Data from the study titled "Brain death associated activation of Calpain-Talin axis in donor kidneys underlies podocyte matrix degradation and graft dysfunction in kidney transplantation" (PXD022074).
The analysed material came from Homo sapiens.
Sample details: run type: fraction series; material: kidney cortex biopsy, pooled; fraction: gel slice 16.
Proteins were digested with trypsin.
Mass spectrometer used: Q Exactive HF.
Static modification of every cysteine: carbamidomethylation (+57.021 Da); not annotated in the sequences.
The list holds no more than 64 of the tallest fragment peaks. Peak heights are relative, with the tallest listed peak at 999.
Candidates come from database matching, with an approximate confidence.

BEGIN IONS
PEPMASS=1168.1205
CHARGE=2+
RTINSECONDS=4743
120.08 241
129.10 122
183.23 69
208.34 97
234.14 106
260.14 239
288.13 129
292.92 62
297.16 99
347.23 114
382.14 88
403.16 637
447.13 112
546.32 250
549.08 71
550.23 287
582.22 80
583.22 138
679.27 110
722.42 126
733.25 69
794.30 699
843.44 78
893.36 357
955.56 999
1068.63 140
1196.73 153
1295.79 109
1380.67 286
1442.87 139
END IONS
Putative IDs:
#1 [Delta:H(2)C(2)]-NFDFEDVFVKIPQAIAQLSK, probability 90%
Calculated monoisotopic mass: 2334.2260 Da | Precursor error: +0.2 ppm | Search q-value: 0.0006 | Protein: NADH dehydrogenase [ubiquinone] 1 alpha subcomplex subunit 9, mitochondrial (NDUFA9, Q16795) | Position in protein: 138-157 | Residues whose order the peaks leave open: N1-F2, P12-I15, A16-Q17, S19-K20
Peak annotations: y9 = 955.56, b6 = 794.30, b3 = 403.16, b7 = 893.36, b4 = 550.23, b11 = 1380.67, y5 = 546.32, Imm-F = 120.08, a2 = 260.14, y11 = 1196.73, y10 = 1068.63, y13 = 1442.87, b2 = 288.13, y1-18 = 129.10, y3 = 347.23, b5 = 679.27, y12 = 1295.79, y2 = 234.14, internal-PQA = 297.16